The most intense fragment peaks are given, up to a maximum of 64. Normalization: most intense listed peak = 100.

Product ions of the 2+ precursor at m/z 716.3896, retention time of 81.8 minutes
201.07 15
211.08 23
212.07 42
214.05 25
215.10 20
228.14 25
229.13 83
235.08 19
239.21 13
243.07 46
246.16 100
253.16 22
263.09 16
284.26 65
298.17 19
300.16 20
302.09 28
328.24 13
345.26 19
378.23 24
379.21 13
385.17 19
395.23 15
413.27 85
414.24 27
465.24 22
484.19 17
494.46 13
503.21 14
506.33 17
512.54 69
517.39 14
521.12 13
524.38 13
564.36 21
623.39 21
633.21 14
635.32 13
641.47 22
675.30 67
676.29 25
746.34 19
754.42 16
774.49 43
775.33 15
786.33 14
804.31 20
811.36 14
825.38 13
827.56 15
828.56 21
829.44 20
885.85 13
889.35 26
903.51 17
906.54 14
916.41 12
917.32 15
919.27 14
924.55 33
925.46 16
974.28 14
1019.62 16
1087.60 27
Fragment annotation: 246.16 = y_2 | 413.27 = b_4 | 229.13 = y_2-NH3 | 284.26 = b_3 | 924.55 = b_9 | 414.24 = b_4+i | 1087.60 = b_10 | 228.14 = y_2-H2O | 623.39 = b_6 | 345.26 = y_3 | 1019.62 = y_9 | 925.46 = b_9+i | 395.23 = b_4-H2O | 906.54 = b_9-H2O | 825.38 = b_8 | 328.24 = y_3-NH3
Candidate sequences:
1. GIIEPISDVYVNL [firm]
Elemental formula: C66H106N14O21; Mass error: -0.7 ppm; Explained intensity: 36%; Backbone bonds with an ion: 7 of 12; Neutral mass: 1430.765 Da; Peptide ends: one end was not made by the enzyme; Residues the ladder does not order: G1-I3, P5-I6, S7-D8, N12-L13

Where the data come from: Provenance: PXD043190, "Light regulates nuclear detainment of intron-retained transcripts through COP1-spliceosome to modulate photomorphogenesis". The sample material stems from Arabidopsis thaliana. Experimental condition: genotype: DCS6 overexpression (YFP tag); treatment: immunoprecipitation bait DCS6 (YFP tag). Proteins were cut into peptides with trypsin. The instrument was Orbitrap Fusion, and the fragmentation method was HCD. Fragment tolerance: 0.5 m/z.